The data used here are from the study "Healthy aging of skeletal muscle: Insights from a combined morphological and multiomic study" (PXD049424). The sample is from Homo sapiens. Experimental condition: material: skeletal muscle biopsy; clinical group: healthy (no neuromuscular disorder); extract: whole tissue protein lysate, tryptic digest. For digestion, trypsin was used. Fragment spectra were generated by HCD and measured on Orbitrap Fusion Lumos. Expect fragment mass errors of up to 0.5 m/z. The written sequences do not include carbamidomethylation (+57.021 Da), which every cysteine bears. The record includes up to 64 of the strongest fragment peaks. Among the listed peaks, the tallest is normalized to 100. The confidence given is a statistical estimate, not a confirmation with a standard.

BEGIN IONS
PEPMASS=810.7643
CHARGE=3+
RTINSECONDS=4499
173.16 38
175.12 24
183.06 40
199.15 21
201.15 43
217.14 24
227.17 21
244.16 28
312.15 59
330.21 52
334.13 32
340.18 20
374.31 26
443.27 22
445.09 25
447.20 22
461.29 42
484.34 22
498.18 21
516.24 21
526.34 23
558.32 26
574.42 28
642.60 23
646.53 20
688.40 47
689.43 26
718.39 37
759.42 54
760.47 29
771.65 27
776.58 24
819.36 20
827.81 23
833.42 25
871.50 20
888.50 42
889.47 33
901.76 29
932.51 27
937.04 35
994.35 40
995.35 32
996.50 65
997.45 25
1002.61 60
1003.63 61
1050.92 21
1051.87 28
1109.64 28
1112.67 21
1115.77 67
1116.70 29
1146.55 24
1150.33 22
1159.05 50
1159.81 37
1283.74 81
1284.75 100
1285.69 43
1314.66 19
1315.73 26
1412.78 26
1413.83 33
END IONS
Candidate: ISELDAFLKEPALN[Deamidated]EANLSNLK [75%] or ISELDAFLKEPALNEAN[Deamidated]LSNLK [20%]
The doubt is over which residue is modified.
Source protein: Proteasome activator complex subunit 1 (PSME1, Q06323)
Position in protein: 37-58
Marked peaks under the best match: a2 at 173.16 | b2 at 201.15 | b3-H2O at 312.15 | b3 at 330.21 | y3 at 374.31 | b4 at 443.27 | y4 at 461.29 | b5 at 558.32 | y5 at 574.42 | y6 at 688.40 | y6 isotope at 689.43 | y7 at 759.42 | y7 isotope at 760.47 | y14²⁺ at 771.65 | b8-H2O or y8-NH3 at 871.50 | y8 at 888.50 | y16²⁺ at 901.76 | y17²⁺ at 937.04 | y18²⁺ at 994.35 | y9 at 1003.63 | y19²⁺ at 1050.92 | y20²⁺ at 1115.77 | b10 at 1146.55 | y21-H2O²⁺ at 1150.33 | y21²⁺ at 1159.05 | y12 at 1284.75 | y12 isotope at 1285.69 | b12 at 1314.66 | y13 at 1413.83